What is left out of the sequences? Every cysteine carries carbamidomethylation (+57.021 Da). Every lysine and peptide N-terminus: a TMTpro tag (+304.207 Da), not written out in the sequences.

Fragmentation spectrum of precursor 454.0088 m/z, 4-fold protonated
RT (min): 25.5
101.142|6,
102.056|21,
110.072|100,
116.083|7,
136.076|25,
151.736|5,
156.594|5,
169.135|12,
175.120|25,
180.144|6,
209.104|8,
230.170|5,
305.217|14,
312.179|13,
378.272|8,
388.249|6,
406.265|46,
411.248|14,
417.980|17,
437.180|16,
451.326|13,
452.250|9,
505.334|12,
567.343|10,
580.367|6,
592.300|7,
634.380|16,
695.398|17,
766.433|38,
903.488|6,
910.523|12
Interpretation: TVEYLHAQGVVHR
Confidence: high, 99%
PTMs: only the fixed ones | Formula: C75[13C]7H130N22[15N]2O22 | Share of listed intensity explained: 79% | Bonds covered: 10 of 12 | From protein: Ribosomal protein S6 kinase alpha-3 (Rps6ka3, P18654) | Protein's organism: Mus musculus | Residues the ladder does not order: Y4-L5, G9-V10
Fragment annotation: 102.056 [imm. E]; 110.072 [imm. H]; 136.076 [imm. Y]; 156.594 [y2^2+]; 175.120 [y1]; 209.104 [internal HA]; 305.217 [tag ion]; 312.179 [y2]; 378.272 [a1]; 406.265 [b1]; 411.248 [y3]; 452.250 [y8^2+]; 505.334 [b2]; 567.343 [y5]; 634.380 [b3]; 695.398 [y6]; 766.433 [y7]; 903.488 [y8]; 910.523 [b5]

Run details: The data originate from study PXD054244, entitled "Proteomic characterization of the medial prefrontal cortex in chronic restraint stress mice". Sample species: Mus musculus. The sample: material: medial prefrontal cortex. Proteolysis was carried out with trypsin. For these measurements the instrument was Orbitrap Fusion Lumos.